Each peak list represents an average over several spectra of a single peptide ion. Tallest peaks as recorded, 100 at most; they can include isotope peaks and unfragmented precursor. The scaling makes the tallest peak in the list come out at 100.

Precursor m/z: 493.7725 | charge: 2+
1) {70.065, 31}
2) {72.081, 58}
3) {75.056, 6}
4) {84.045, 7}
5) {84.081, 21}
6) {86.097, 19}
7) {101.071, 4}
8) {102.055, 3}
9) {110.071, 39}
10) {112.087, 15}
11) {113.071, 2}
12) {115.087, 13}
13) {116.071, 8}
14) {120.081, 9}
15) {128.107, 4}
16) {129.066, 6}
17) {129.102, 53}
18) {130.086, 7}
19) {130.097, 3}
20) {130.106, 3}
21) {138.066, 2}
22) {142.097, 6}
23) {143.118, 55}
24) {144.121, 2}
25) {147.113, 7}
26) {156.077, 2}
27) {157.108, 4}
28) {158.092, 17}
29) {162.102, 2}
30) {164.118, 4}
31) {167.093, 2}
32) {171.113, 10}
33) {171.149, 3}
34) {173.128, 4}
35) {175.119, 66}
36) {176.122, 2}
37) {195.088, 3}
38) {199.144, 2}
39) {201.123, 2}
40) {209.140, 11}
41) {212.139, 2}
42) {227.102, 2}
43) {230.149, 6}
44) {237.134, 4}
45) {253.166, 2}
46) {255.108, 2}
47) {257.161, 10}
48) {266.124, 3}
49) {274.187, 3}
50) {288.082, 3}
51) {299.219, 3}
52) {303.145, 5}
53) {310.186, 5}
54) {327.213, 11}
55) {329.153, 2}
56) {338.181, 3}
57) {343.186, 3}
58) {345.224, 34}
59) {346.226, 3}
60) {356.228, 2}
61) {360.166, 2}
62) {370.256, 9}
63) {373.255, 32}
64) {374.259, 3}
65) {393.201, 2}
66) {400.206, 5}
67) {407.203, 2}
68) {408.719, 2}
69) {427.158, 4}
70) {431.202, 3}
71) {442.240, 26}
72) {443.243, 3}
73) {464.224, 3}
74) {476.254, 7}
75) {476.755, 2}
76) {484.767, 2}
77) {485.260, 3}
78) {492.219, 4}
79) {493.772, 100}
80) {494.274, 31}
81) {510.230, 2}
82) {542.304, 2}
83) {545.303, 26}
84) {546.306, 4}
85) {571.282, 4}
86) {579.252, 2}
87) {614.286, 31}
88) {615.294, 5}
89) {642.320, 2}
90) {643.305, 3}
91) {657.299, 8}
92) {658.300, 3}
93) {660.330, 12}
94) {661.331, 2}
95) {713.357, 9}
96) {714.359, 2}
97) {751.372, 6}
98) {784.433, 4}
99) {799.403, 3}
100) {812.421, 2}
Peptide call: GIRN(+0.98)GDVVR [0.99]
Elemental formula: C40H71N15O14
Calculated monoisotopic mass: 985.5305 Da
Explained intensity: 60%
From protein: Trimethylamine-N-oxide reductase 1 (torA, P33225)
Organism: Escherichia coli
Assignments: immonium V at 72.081; immonium L/I at 86.097; immonium R-NH3 at 112.087; a2 at 143.118; a2 isotope at 144.121; y1-H2O at 157.108; y1-NH3 at 158.092; b2 at 171.113; internal VV-CO at 171.149; y1 at 175.119; y1 isotope at 176.122; internal VV at 199.144; y2-NH3 at 257.161; y2 at 274.187; internal N(+0.98)GD at 288.082; a3 at 299.219; b3-NH3 at 310.186; b3 at 327.213; internal RN(+0.98)G at 329.153; y3-NH3 at 356.228; y3 at 373.255; y3 isotope at 374.259; y7-NH3++ at 400.206; y7++ at 408.719; b4 at 442.240; b4 isotope at 443.243; precursor-H2O++ at 484.767; precursor-NH3++ at 485.260; precursor++ at 493.772; precursor++ isotope at 494.274; y5 at 545.303; y5 isotope at 546.306; b6 at 614.286; b6 isotope at 615.294; y6-H2O at 642.320; y6-NH3 at 643.305; y6 at 660.330; y6 isotope at 661.331; b7 at 713.357; b7 isotope at 714.359; a8 at 784.433; y7-NH3 at 799.403; b8 at 812.421

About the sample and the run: Derived from Escherichia coli. The peptide ions were fragmented by HCD.